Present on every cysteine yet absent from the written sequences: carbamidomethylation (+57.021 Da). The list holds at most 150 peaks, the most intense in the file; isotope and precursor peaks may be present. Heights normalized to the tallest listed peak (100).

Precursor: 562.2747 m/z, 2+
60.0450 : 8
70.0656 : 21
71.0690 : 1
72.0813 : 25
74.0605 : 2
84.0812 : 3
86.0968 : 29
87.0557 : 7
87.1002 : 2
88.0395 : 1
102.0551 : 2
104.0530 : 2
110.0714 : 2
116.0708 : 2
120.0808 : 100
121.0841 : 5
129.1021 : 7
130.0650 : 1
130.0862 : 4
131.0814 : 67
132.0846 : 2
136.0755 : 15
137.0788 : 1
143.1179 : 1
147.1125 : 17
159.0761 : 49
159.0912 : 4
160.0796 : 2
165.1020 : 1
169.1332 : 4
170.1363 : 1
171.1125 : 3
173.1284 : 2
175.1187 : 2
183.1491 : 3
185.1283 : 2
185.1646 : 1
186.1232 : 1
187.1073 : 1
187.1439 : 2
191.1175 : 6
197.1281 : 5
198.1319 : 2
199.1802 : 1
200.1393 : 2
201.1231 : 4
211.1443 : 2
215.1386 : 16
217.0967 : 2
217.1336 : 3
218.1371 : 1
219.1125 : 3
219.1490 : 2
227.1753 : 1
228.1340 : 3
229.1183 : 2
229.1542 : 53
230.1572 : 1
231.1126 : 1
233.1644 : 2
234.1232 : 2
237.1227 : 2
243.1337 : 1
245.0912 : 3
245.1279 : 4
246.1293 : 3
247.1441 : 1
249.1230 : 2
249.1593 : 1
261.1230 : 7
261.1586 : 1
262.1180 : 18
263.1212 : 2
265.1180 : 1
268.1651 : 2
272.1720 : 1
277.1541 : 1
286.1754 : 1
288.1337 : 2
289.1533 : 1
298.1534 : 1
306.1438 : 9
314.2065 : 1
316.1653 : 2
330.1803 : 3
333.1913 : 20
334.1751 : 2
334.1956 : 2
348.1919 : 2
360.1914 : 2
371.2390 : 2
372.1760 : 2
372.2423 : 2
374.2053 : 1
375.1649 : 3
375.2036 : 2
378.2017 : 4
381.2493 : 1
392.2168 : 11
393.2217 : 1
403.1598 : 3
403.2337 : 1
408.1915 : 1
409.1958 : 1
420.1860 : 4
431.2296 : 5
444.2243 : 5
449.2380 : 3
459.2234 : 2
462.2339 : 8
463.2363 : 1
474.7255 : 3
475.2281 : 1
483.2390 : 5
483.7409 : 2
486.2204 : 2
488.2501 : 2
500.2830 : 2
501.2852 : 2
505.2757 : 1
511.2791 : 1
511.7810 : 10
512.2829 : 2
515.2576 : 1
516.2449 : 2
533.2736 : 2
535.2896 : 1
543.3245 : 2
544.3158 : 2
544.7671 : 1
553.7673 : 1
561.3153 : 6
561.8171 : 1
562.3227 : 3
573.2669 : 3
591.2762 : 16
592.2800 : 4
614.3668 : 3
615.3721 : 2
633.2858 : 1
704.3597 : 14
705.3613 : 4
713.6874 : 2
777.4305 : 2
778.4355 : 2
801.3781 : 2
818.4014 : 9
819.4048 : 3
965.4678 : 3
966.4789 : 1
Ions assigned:
mz,ion
147.11,y1
333.19,y2
462.23,y3
591.28,y4
704.36,y5
818.40,y6
965.47,y7
483.24,y7 2+
159.08,b2
306.14,b3
420.19,b4
533.27,b5
129.10,y1-H2O
130.09,y1-NH3
316.17,y2-NH3
444.22,y3-H2O
573.27,y4-H2O
801.38,y6-NH3
474.73,y7-NH3 2+
288.13,b3-H2O
403.16,b4-NH3
515.26,b5-H2O
516.24,b5-NH3
60.05,a1
131.08,a2
505.28,a5
191.12,AF-CO internal
200.14,NL-CO internal
215.14,LE-CO internal
219.11,AF internal
228.13,NL internal
234.12,FN-CO internal
243.13,LE internal
262.12,FN internal
372.18,LEE internal
375.20,FNL internal
486.22,NLEE internal
84.08,imm K-NH3
86.10,imm L/I
87.06,imm N
102.06,imm E
120.08,imm F
159.09,imm W
87.10,imm L/I isotope
121.08,imm F isotope
132.08,a2 isotope
160.08,b2 isotope
263.12,FN internal isotope
334.20,y2 isotope
463.24,y3 isotope
475.23,y7-NH3 2+ isotope
483.74,y7 2+ isotope
592.28,y4 isotope
705.36,y5 isotope
819.40,y6 isotope
966.48,y7 isotope
Peptide: SAFNLEEWK 99%
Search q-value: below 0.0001
Source protein: Elongation factor 1-gamma (CNAG_00417, J9VLI9)
Taxon: Cryptococcus neoformans
Precursor neutral mass: 1122.535 Da

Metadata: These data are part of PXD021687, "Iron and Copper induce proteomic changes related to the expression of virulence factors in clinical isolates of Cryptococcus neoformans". Species: Cryptococcus neoformans VNI. Sample conditions: strain: clinical isolate 2807 (VNI); material: cytoplasmic protein extract of yeast cells; medium: minimal medium. The digestion used trypsin. Acquisition was done on Q Exactive HF.